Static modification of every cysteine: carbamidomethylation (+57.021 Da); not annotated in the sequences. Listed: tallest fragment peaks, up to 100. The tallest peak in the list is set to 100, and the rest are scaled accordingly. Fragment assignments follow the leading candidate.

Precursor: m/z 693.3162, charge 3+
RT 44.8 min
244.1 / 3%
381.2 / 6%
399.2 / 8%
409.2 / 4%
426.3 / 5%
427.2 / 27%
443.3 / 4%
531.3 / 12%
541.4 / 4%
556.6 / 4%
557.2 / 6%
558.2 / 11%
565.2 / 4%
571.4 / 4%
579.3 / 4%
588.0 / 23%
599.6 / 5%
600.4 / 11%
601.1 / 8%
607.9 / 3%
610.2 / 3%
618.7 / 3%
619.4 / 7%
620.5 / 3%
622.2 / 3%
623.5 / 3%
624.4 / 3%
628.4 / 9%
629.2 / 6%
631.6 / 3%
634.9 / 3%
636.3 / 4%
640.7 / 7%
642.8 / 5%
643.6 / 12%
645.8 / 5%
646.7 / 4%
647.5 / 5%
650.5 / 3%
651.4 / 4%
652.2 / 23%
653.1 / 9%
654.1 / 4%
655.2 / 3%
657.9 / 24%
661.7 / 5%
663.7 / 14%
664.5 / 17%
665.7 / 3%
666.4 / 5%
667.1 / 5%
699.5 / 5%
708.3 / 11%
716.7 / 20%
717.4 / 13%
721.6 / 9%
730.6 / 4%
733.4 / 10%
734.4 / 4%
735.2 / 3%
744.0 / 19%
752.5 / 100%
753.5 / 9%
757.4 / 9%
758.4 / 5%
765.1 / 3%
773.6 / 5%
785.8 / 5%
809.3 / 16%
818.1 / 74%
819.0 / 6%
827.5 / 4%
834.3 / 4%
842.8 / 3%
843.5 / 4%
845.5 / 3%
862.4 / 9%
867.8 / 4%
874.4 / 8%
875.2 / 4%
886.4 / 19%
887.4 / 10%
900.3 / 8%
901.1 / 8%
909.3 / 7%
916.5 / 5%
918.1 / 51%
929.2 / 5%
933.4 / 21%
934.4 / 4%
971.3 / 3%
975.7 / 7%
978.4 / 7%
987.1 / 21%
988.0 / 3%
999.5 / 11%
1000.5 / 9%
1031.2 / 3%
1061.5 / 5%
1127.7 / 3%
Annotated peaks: {"y7": 733.4, "y8 +E": 862.4, "y9 +A": 933.4, "y10 +K": 1061.5, "y10++": 531.3, "y11++ +L": 588.0, "y12++ +E": 652.2, "y13++ +E": 716.7, "y14++ +A": 752.5, "y15++ +M": 818.1, "y17++ +SL": 918.1, "b4-NH3": 427.2, "b5-NH3": 558.2, "b6-H2O": 628.4, "b7-H2O": 757.4, "b8-H2O": 886.4, "b9-H2O": 999.5, "b12-H2O++": 664.5, "b13-H2O++": 721.6, "y7 isotope": 734.4, "b7-H2O isotope": 758.4, "b8-H2O isotope": 887.4, "y9 isotope": 934.4}
Proposed sequence: QDSLMAEELKAENKDDGNA 99%
Modified residues: none
Formula: C83H136N24O36S
Share of listed intensity explained: 51%
Cleavages seen: 10 of 18
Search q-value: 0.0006
Protein match: Lipoma HMGIC fusion partner-like 3 (Lhfpl3, A0A0G2JGI3)
Organism: Mus musculus
Precursor neutral mass: 2076.927 Da
Residues whose order the peaks leave open: Q1-D2, S3-L4, N13-A19

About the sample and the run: The study's record names Mus musculus and Rattus norvegicus. Experimental condition: material: brain membrane fraction; treatment: affinity purification with anti-GBRA1; method: Orbitrap Elite, CID top10. Cleavage enzyme: trypsin. The fragmentation method was CID. The fragment scans are low resolution (about ±0.5 m/z).